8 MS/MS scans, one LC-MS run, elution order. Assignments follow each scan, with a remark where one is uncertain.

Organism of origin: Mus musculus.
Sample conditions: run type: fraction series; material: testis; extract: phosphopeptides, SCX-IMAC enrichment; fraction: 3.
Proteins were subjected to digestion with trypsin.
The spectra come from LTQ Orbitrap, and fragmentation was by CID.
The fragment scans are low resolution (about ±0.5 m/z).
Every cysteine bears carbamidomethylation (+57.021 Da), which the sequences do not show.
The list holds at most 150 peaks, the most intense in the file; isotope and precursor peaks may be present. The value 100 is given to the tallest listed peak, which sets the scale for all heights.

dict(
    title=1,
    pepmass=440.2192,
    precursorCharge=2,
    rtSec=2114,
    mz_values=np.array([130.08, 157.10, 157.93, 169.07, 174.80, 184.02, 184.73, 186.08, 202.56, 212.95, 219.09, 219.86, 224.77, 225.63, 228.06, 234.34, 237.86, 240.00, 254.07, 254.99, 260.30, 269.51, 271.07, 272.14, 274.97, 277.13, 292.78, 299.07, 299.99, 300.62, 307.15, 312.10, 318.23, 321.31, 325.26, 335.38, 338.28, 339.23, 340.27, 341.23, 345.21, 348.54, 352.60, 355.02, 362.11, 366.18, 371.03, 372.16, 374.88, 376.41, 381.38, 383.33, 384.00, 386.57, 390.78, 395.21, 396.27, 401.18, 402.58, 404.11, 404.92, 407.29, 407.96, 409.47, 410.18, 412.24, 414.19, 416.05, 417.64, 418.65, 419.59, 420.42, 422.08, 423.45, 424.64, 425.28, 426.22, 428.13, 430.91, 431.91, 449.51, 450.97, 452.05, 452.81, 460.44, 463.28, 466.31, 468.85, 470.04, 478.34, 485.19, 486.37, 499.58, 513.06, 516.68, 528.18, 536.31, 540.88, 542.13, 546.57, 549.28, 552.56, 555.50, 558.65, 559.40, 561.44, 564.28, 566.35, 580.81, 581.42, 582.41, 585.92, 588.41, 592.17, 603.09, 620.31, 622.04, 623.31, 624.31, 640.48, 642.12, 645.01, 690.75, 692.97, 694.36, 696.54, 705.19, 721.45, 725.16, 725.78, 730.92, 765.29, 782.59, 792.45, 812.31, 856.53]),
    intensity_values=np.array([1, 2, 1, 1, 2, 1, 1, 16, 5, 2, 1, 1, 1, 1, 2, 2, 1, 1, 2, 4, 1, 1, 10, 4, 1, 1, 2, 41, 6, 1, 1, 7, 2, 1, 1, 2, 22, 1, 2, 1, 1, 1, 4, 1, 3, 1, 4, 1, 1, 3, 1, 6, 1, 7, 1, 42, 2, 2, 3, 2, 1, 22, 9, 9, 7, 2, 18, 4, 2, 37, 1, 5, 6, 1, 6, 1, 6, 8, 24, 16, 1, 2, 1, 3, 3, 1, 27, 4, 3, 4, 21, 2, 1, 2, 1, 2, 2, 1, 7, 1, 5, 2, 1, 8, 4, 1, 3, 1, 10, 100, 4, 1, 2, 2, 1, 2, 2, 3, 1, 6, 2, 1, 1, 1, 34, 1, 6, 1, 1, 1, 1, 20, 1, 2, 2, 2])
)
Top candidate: [Carbamyl]-AAIDAGYR (prob. 90%)
Calculated monoisotopic mass: 878.4246 Da; Error: -0.9 ppm; Share of listed intensity explained: 51%; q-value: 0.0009
Fragment ions: 186.08 -> b2; 271.07 -> a3; 299.07 -> b3; 338.28 -> y2; 395.21 -> y3; 396.27 -> y3 13C; 414.19 -> b4; 466.31 -> y4; 485.19 -> b5; 486.37 -> b5 13C; 542.13 -> b6; 564.28 -> y5-NH3; 581.42 -> y5; 582.41 -> y5 13C; 694.36 -> y6; 705.19 -> b7; 765.29 -> y7

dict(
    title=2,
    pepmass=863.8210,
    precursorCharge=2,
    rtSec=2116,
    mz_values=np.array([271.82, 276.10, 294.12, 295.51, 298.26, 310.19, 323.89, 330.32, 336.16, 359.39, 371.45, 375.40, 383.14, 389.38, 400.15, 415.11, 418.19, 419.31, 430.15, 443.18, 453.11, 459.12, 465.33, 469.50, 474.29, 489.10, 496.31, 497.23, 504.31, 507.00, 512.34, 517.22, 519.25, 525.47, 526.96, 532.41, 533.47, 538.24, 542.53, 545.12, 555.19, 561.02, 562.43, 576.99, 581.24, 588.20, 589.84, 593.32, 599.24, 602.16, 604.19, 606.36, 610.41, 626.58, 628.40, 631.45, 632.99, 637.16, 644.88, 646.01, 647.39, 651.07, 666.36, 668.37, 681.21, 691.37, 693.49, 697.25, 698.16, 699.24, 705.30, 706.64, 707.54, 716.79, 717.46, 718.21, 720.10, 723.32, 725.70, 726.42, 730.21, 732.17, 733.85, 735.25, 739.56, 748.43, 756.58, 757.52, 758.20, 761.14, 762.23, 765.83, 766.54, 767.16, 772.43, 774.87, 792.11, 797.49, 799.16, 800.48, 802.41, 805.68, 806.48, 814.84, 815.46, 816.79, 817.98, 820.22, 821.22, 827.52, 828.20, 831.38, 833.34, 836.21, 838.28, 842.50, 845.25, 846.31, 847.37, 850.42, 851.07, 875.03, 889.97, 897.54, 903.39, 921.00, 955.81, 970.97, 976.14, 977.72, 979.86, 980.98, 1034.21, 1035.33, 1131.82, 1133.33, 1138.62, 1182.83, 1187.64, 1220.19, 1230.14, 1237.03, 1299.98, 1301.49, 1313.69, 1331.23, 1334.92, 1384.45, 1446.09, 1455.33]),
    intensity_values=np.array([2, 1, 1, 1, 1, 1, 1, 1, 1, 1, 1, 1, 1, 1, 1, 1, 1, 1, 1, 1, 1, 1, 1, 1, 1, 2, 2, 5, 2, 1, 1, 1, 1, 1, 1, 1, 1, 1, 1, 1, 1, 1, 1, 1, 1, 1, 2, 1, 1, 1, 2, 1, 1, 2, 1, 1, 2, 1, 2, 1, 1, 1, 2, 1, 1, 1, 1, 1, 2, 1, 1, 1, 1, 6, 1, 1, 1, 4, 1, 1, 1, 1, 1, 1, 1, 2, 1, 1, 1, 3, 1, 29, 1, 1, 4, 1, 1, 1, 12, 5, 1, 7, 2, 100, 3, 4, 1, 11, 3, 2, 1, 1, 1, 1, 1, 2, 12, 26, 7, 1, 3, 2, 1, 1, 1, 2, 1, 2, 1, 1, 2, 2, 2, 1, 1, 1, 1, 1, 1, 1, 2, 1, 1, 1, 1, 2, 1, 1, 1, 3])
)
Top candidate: IS[Phospho]DS[Phospho]ES[Phospho]EELPKPR (prob. 90%)
Calculated monoisotopic mass: 1725.6301 Da; Error: -1.5 ppm; Share of listed intensity explained: 31%; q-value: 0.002
Fragment ions: 497.23 -> y4; 761.14 -> b6-H3PO4; 762.23 -> b6-H3PO4 13C; 814.84 -> prec-H3PO4 2+; 1230.14 -> b9; 1455.33 -> b11

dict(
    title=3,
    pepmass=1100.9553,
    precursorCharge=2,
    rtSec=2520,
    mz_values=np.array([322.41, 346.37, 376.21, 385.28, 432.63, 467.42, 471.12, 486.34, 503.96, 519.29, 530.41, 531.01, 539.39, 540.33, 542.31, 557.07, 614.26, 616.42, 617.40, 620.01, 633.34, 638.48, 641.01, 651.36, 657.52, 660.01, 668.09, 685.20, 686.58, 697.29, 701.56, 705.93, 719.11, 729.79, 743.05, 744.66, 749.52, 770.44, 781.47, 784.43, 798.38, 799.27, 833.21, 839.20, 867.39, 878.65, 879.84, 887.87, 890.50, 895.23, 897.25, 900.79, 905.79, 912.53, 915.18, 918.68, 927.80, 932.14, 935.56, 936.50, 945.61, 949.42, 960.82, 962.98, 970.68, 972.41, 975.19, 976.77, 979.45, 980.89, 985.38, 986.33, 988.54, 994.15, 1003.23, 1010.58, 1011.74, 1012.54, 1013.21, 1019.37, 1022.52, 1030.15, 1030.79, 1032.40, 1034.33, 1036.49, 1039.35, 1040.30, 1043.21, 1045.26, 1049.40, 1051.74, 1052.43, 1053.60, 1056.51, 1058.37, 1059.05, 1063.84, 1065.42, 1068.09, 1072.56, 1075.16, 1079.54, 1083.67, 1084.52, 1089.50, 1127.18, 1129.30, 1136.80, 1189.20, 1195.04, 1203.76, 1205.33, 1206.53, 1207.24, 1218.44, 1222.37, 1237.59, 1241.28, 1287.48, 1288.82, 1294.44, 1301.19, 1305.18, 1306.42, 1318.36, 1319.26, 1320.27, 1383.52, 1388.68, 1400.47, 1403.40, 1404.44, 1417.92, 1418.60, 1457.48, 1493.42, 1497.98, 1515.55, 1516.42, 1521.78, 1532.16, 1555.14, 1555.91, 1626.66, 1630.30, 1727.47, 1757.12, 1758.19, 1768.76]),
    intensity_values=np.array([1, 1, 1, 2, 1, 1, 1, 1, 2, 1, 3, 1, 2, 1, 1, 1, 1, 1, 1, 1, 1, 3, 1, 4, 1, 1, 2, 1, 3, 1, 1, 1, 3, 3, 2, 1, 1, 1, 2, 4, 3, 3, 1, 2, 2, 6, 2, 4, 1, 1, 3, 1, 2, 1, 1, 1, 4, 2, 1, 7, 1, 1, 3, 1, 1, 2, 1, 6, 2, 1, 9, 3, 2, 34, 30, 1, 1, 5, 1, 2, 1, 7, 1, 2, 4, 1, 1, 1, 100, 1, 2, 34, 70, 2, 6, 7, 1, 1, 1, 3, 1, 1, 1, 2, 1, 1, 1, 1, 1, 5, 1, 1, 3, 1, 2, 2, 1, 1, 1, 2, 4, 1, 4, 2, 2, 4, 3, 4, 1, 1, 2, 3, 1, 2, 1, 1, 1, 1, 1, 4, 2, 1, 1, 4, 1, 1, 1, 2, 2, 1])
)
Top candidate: ACPDLQLS[Phospho]ATS[Phospho]ISS[Phospho]GPTKK (prob. 40%); alternatively ACPDLQLS[Phospho]AT[Phospho]SISS[Phospho]GPTKK (prob. 20%); alternatively ACPDLQLSAT[Phospho]S[Phospho]ISS[Phospho]GPTKK (prob. 15%); alternatively ACPDLQLS[Phospho]ATS[Phospho]ISSGPT[Phospho]KK (prob. 5%)
Fragment ions for the first candidate: 530.41 -> y5; 686.58 -> y7-H3PO4; 784.43 -> y7; 798.38 -> b7; 867.39 -> b8-H3PO4; 887.87 -> y16-H3PO4 2+; 897.25 -> y8; 936.50 -> y17-H3PO4 2+; 985.38 -> y17 2+; 1052.43 -> prec-H3PO4 2+; 1218.44 -> y11-H2O; 1287.48 -> b11-NH3; 1403.40 -> y12; 1404.44 -> y12 13C

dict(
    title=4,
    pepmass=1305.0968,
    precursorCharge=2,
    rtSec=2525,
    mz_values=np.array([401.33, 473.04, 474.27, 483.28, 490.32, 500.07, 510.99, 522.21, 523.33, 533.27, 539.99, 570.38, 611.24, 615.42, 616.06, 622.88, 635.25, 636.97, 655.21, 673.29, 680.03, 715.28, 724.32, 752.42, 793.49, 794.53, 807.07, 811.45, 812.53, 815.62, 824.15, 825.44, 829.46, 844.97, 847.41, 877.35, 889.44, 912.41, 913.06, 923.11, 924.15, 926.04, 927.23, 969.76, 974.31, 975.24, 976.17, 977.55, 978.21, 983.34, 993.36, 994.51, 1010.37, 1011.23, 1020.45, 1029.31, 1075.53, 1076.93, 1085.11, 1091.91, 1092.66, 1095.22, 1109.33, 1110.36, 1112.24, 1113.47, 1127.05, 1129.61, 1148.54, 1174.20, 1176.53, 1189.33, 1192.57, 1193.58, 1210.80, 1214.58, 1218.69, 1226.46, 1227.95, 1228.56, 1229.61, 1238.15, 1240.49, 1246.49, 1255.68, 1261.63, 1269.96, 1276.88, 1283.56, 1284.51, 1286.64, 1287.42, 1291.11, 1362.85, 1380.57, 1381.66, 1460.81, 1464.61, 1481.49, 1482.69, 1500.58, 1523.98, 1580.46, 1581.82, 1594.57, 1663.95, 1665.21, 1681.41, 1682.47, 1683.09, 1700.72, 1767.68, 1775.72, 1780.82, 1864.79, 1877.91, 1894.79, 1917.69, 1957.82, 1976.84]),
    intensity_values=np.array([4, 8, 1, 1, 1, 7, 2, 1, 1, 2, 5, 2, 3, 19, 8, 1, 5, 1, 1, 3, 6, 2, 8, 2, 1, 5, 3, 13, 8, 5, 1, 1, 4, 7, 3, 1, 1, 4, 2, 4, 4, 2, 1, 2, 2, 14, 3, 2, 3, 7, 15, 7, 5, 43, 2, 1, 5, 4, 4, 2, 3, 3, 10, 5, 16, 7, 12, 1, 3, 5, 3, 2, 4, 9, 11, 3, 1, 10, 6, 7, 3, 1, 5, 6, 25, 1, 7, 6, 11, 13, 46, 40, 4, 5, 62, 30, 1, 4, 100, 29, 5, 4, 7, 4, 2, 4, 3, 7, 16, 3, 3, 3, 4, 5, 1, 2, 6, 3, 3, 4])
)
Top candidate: S[Phospho]SSIDGSNVTVTPGPGEQTVDVEPR selected as M+1 (prob. 35%); alternatively SSSIDGS[Phospho]NVTVTPGPGEQTVDVEPR selected as M+1 (prob. 25%); alternatively SSSIDGSNVT[Phospho]VTPGPGEQTVDVEPR selected as M+1 (prob. 15%); alternatively SSS[Phospho]IDGSNVTVTPGPGEQTVDVEPR selected as M+1 (prob. 10%)
Fragment ions for the first candidate: 500.07 -> y4; 615.42 -> y5; 616.06 -> b7-H3PO4; 829.46 -> b9-H3PO4; 1010.37 -> b10-H2O; 1011.23 -> b10-NH3; 1029.31 -> b11-H3PO4; 1109.33 -> b11-H2O; 1112.24 -> y10-NH3; 1226.46 -> y11; 1228.56 -> b12; 1229.61 -> b12 13C; 1255.68 -> prec-H3PO4 2+; 1283.56 -> y12; 1284.51 -> b14-H3PO4; 1380.57 -> y13; 1381.66 -> y13 13C; 1464.61 -> y14-NH3; 1481.49 -> y14; 1775.72 -> b18-H2O; 1780.82 -> y17; 1976.84 -> b20-NH3

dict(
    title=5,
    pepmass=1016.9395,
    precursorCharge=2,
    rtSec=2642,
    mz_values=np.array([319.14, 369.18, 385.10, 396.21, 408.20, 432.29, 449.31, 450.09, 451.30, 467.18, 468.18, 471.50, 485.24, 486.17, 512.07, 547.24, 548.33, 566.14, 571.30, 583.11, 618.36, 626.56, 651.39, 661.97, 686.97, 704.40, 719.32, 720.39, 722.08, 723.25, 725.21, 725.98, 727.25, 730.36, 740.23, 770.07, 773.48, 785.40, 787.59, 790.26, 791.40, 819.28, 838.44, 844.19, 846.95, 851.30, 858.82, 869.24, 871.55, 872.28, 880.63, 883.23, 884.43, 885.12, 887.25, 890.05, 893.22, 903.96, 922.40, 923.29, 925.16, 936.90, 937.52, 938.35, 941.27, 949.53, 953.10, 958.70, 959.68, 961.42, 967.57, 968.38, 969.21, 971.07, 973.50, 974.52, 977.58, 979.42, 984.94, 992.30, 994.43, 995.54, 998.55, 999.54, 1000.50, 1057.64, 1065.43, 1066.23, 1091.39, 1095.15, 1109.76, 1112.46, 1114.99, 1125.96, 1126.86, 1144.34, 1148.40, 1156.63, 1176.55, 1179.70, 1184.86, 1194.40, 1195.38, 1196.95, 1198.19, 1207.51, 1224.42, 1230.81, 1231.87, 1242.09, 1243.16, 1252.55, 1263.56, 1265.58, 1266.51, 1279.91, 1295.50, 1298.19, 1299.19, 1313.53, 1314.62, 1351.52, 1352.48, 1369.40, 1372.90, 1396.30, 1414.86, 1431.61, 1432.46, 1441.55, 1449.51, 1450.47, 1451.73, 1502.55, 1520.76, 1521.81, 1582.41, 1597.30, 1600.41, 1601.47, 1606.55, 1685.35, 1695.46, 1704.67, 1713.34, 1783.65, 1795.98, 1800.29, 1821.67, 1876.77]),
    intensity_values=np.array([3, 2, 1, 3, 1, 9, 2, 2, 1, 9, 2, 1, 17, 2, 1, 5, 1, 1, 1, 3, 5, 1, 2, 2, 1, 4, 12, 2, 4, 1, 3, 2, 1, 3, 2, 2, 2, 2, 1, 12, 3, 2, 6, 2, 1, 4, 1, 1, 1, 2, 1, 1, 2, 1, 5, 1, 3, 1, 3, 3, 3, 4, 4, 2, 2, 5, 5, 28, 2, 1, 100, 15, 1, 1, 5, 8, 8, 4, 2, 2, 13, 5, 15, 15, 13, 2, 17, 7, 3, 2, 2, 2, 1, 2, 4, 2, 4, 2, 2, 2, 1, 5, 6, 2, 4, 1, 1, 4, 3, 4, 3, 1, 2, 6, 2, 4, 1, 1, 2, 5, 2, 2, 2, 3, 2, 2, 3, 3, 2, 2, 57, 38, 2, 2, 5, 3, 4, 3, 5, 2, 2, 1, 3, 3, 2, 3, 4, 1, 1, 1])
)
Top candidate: SS[Phospho]QEAPSAEAGFATADLSGR selected as M+1 (prob. 55%); alternatively S[Phospho]SQEAPSAEAGFATADLSGR selected as M+1 (prob. 45%)
Fragment ions for the first candidate: 319.14 -> y3; 432.29 -> y4; 485.24 -> b5-H3PO4; 486.17 -> b5-H3PO4 13C; 547.24 -> y5; 548.33 -> y5 13C; 583.11 -> b5; 618.36 -> y6; 719.32 -> y7; 720.39 -> y7 13C; 740.23 -> b8-H3PO4; 790.26 -> y8; 791.40 -> y8 13C; 838.44 -> b8; 869.24 -> b9-H3PO4; 937.52 -> y9; 938.35 -> y9 13C; 967.57 -> prec-H3PO4 2+; 977.58 -> y10-NH3; 994.43 -> y10; 995.54 -> y10 13C; 1065.43 -> y11; 1066.23 -> y11 13C; 1176.55 -> y12-H2O; 1194.40 -> y12; 1265.58 -> y13; 1266.51 -> y13 13C; 1313.53 -> b13; 1314.62 -> b13 13C; 1431.61 -> y15-H2O; 1432.46 -> y15-H2O 13C; 1449.51 -> y15; 1450.47 -> y15 13C; 1520.76 -> y16; 1521.81 -> y16 13C; 1600.41 -> b16; 1601.47 -> b16 13C; 1783.65 -> b18-NH3

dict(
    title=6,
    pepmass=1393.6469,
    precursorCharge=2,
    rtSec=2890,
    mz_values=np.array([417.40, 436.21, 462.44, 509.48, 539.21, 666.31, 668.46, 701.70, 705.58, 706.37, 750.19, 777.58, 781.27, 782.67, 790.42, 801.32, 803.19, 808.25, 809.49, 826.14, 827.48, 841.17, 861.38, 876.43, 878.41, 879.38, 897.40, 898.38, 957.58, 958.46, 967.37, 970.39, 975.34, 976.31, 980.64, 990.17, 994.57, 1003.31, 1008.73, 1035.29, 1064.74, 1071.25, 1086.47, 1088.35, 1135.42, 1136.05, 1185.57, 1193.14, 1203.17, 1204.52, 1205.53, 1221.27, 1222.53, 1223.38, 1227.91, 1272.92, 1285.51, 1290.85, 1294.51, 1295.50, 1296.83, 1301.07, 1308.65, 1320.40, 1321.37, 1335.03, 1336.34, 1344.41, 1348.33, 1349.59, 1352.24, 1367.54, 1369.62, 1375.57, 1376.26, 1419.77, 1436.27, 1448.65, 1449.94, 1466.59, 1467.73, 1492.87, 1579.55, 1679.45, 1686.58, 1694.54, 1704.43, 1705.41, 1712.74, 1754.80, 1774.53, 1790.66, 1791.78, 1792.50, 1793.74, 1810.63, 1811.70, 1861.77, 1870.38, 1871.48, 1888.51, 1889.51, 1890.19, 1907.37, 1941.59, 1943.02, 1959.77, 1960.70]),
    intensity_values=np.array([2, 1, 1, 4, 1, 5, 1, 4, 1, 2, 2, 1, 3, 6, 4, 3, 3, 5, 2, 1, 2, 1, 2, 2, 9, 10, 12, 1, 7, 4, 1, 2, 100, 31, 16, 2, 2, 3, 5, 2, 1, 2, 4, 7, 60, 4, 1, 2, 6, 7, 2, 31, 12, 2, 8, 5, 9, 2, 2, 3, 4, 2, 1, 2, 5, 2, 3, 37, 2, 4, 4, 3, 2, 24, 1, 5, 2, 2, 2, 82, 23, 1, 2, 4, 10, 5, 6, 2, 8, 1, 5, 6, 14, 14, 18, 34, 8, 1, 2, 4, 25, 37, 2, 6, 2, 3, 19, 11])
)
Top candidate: AGSGEDPVLAPSGT[Phospho]PPPSIPPDETFGGR selected as M+1 (prob. 90%); alternatively AGSGEDPVLAPS[Phospho]GTPPPSIPPDETFGGR selected as M+1 (prob. 10%)
Calculated monoisotopic mass: 2784.2644 Da; Share of listed intensity explained: 69%; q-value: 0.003
Fragment ions for the first candidate: 666.31 -> y6; 781.27 -> y7; 808.25 -> b9-H2O; 861.38 -> y8-NH3; 878.41 -> y8; 879.38 -> b10-H2O; 897.40 -> b10; 898.38 -> b10 13C; 975.34 -> y9; 976.31 -> y9 13C; 980.64 -> y19 2+; 1088.35 -> y10; 1135.42 -> y22 2+; 1221.27 -> b14-H3PO4; 1285.51 -> y25 2+; 1344.41 -> prec-H3PO4 2+; 1369.62 -> y13; 1466.59 -> y14; 1467.73 -> y14 13C; 1686.58 -> y16-H2O; 1712.74 -> b19-H3PO4; 1790.66 -> y18-H3PO4; 1791.78 -> y17; 1792.50 -> b19-H2O; 1793.74 -> b19-NH3; 1810.63 -> b19; 1811.70 -> b19 13C; 1861.77 -> y19-H3PO4; 1888.51 -> y18; 1959.77 -> y19; 1960.70 -> y19 13C

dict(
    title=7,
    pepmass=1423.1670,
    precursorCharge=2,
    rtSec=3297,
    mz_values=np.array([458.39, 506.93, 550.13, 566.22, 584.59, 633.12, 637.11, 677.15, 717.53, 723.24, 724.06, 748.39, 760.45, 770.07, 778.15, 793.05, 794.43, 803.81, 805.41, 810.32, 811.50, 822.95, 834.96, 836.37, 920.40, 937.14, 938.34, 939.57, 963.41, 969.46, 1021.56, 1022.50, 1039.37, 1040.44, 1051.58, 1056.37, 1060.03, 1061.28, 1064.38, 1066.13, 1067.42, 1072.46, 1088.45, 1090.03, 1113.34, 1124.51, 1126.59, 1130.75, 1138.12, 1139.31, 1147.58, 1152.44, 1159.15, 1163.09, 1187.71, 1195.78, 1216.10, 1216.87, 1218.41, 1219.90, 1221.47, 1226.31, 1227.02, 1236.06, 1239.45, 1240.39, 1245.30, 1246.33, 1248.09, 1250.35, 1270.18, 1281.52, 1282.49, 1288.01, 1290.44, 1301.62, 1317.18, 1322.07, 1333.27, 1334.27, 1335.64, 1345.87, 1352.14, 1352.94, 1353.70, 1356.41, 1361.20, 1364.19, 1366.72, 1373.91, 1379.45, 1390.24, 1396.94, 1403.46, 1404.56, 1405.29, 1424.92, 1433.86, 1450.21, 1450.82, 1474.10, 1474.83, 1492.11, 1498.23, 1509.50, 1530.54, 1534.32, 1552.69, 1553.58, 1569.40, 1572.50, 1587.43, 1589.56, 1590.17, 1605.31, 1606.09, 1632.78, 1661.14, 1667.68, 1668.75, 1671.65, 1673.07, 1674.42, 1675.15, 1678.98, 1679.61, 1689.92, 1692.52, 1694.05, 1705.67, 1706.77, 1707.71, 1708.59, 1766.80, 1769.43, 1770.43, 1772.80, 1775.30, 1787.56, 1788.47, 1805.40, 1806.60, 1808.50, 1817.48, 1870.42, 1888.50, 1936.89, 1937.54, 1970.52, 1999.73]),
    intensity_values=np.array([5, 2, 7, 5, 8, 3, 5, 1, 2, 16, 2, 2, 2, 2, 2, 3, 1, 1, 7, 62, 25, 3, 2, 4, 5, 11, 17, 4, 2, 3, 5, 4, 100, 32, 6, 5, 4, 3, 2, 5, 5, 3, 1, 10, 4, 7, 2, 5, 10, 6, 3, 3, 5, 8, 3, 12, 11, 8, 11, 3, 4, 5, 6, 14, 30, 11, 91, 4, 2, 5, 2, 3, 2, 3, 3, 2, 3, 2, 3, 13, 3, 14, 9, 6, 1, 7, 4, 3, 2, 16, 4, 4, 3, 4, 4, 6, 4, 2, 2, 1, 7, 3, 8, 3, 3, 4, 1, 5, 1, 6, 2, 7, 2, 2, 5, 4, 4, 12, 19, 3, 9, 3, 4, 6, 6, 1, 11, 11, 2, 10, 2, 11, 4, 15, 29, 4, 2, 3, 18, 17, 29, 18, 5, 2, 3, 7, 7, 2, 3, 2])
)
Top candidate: EIIPDS[Phospho]PMDVDEALTVTQPESQPPR selected as M+1 (prob. 99%)
Calculated monoisotopic mass: 2843.2936 Da; Share of listed intensity explained: 47%; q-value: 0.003
Fragment ions: 550.13 -> b5-H2O; 566.22 -> y5-H2O; 637.11 -> b6-H3PO4; 810.32 -> y7; 811.50 -> y7 13C; 920.40 -> y8-H2O; 938.34 -> y8; 1039.37 -> y9; 1040.44 -> y9 13C; 1090.03 -> y20-H3PO4 2+; 1221.47 -> y11-H2O; 1236.06 -> y22-H2O 2+; 1239.45 -> y11; 1240.39 -> y11 13C; 1245.30 -> y22 2+; 1373.91 -> prec-H3PO4 2+; 1403.46 -> b12-H2O; 1404.56 -> b12-H2O 13C; 1552.69 -> y14; 1553.58 -> y14 13C; 1667.68 -> y15; 1668.75 -> y15 13C; 1707.71 -> b16-H3PO4; 1708.59 -> b16-H3PO4 13C; 1766.80 -> y16; 1787.56 -> b16-H2O; 1788.47 -> b16-H2O 13C; 1936.89 -> b18-H3PO4

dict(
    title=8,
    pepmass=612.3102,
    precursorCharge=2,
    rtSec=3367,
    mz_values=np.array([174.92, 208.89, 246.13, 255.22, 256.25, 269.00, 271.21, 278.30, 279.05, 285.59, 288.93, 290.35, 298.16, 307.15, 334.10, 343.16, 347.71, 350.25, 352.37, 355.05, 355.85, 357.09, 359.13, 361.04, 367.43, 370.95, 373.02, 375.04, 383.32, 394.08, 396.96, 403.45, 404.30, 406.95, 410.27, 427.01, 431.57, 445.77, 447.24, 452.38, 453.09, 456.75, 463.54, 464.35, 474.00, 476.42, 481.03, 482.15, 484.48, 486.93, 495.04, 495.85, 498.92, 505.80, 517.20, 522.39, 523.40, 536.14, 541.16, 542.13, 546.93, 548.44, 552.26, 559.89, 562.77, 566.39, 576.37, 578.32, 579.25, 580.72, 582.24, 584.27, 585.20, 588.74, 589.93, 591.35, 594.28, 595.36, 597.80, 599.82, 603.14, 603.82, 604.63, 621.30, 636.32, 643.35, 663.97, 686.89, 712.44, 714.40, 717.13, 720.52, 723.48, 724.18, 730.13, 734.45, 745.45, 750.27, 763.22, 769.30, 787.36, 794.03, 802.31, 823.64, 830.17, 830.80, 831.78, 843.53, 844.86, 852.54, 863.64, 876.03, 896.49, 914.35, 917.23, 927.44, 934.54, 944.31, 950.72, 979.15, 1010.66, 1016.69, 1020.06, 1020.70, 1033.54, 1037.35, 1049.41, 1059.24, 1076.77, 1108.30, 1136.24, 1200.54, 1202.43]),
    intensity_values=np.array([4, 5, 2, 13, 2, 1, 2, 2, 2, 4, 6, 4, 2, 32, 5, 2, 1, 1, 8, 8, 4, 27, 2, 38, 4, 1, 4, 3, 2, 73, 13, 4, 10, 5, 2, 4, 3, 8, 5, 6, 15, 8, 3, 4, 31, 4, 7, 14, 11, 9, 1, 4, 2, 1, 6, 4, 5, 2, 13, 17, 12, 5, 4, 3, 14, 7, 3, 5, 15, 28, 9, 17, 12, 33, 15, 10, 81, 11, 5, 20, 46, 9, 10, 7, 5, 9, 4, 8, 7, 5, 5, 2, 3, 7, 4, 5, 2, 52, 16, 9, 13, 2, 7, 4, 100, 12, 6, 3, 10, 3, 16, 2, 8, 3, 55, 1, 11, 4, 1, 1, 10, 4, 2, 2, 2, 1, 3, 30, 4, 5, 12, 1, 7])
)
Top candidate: [Carbamyl]-FVALENISCK (prob. 90%)
Calculated monoisotopic mass: 1222.6016 Da; Error: +3.5 ppm; Share of listed intensity explained: 32%; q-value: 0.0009
Fragment ions: 307.15 -> y2; 343.16 -> b3-H2O; 361.04 -> b3; 394.08 -> y3; 474.00 -> b4; 621.30 -> y5; 717.13 -> b6; 750.27 -> y6; 830.17 -> b7; 917.23 -> b8; 934.54 -> y8; 1033.54 -> y9; 1059.24 -> b9-H2O